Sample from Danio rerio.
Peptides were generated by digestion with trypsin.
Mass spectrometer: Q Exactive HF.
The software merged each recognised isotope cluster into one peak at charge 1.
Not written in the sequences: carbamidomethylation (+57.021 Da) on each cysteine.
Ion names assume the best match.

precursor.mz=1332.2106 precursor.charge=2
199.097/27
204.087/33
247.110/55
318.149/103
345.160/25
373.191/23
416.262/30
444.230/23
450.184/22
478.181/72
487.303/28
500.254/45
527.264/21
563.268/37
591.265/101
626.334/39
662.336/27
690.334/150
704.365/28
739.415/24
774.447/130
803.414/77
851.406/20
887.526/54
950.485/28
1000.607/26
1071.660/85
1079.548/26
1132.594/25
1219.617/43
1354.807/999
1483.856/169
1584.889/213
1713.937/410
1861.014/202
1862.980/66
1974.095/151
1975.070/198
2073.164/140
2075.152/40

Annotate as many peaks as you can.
{"416.262": "y4", "487.303": "y5", "774.447": "y8", "887.526": "y9", "1000.607": "y10", "1071.660": "y11", "1354.807": "y14", "1483.856": "y15", "1584.889": "y16", "1713.937": "y17", "1861.014": "y18", "1974.095": "y19", "2073.164": "y20", "247.110": "b2", "318.149": "b3", "478.181": "b4", "591.265": "b5", "690.334": "b6", "803.414": "b7", "950.485": "b8", "527.264": "b5-CH4SO", "626.334": "b6-CH4SO", "739.415": "b7-CH4SO", "450.184": "a4", "563.268": "a5", "662.336": "a6", "345.160": "int(ACI)", "373.191": "int(CIV)", "444.230": "int(VACI)"}

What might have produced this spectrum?
M(+15.99)VACIVLFETEPSVALISSLAGALR (99%)

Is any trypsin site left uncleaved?
It has none.

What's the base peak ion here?
m/z 1354.807 is y14: the last 14 residues (PSVALISSLAGALR), charge 1+.

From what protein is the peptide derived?
Vitellogenin 6 precursor (vtg6, A0A8M1NG90), residues 563 to 587.